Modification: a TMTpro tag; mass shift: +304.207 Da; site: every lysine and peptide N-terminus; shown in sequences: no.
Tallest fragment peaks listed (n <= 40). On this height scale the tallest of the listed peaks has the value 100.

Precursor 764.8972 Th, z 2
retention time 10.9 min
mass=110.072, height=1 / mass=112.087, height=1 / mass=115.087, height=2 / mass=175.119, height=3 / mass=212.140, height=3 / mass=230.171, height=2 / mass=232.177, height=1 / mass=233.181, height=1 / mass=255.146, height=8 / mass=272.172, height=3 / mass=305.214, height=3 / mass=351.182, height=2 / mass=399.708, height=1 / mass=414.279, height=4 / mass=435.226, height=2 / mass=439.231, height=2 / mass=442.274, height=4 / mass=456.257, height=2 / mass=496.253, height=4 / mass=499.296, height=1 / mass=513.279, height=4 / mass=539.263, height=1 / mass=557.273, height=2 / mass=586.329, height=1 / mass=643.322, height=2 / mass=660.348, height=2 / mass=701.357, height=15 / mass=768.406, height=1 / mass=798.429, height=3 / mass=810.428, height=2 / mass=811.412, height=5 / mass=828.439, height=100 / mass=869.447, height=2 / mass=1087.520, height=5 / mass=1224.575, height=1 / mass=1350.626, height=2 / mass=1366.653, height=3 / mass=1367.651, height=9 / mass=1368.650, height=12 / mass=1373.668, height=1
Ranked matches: {"HGSDPAFGPSPR": 0.99}
Modifications: only the fixed ones
Formula: C61[13C]7H102N18[15N]2O20
Calculated monoisotopic mass: 1527.7755 Da
Precursor mass error: +2.9 ppm
Intensity explained: 79%
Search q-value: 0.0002
Source protein: Protein FAM83H (Fam83h, Q148V8)
Position in protein: 520-531
Precursor neutral mass: 1527.780 Da
Order not fixed by the main ion series: P5-A6, P9-S10
Peak identities: 828.439 (y8); 701.357 (b4); 255.146 (y2-NH3); 1087.520 (y11); 811.412 (y8-NH3); 442.274 (b1); 414.279 (a1); 513.279 (y5); 496.253 (y5-NH3); 272.172 (y2); 175.119 (y1); 305.214 (whole tag); 810.428 (y8-H2O); 660.348 (y6); 456.257 (y4); 557.273 (int(PAFGPS)); 435.226 (b6^2+); 643.322 (y6-NH3); 869.447 (b6); 439.231 (y4-NH3); 110.072 (Imm-H); 499.296 (b2); 586.329 (b3); 112.087 (Imm-R-NH3)

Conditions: The analysed material came from Mus musculus. Experimental condition: run type: fraction series; material: liver; fraction: 22. Digestion of the proteins employed trypsin. For these measurements the instrument was Orbitrap Exploris 480 and fragmentation was done by HCD.